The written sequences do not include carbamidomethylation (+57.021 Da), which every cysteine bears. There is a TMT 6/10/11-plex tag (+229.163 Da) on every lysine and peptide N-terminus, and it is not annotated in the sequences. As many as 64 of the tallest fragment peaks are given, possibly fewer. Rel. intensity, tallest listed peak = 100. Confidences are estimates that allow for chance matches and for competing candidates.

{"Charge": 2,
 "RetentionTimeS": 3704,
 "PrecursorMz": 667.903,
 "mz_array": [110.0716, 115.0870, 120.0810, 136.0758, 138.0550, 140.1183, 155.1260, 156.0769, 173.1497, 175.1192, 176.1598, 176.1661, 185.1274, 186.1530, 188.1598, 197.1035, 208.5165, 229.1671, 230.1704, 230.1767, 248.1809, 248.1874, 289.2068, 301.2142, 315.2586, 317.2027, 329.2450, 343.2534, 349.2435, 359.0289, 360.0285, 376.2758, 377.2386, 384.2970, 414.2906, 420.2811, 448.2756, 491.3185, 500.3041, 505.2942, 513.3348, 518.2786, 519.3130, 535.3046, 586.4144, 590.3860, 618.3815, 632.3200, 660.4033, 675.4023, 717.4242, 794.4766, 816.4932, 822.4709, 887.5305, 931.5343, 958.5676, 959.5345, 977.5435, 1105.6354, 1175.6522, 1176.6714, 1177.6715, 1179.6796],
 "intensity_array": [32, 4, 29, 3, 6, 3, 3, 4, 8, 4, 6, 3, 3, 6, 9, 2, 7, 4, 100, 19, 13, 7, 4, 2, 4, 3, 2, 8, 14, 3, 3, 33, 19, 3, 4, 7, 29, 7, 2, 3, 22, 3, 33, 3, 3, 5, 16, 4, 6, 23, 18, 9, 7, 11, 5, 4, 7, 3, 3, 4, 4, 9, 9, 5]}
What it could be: {"FAAVGFHK": "99%"}
Chemical formula: C59[13C]8H101N13[15N]2O13
Theoretical neutral mass: 1333.7912 Da
Intensity explained: 69%
Backbone bonds with an ion: 7 of 7
Protein match: Estradiol 17-beta-dehydrogenase 11 (HSD17B11, Q8NBQ5)
Protein positions: 190-197
Species: Homo sapiens
Measured neutral mass: 1333.791 Da
Stretches of unproven order: none
Assigned peaks:
  376.2758 y1 +K
  513.3348 y2 +H
  660.4033 y3 +F
  717.4242 y4 +G
  816.4932 y5 +V
  887.5305 y6 +A
  958.5676 y7 +A
  377.2386 b1 +F
  448.2756 b2 +A
  519.3130 b3 +A
  618.3815 b4 +V
  675.4023 b5 +G
  822.4709 b6 +F
  959.5345 b7 +H
  349.2435 a1
  420.2811 a2
  491.3185 a3
  590.3860 a4
  794.4766 a6
  931.5343 a7
  110.0716 imm. H
  120.0810 imm. F
  230.1704 whole tag

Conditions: The material is from Homo sapiens. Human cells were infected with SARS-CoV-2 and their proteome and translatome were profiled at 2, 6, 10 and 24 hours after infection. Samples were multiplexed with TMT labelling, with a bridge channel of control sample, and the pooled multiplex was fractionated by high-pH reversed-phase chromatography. Enzyme: trypsin. Spectra from Q Exactive HF, fragmentation method HCD.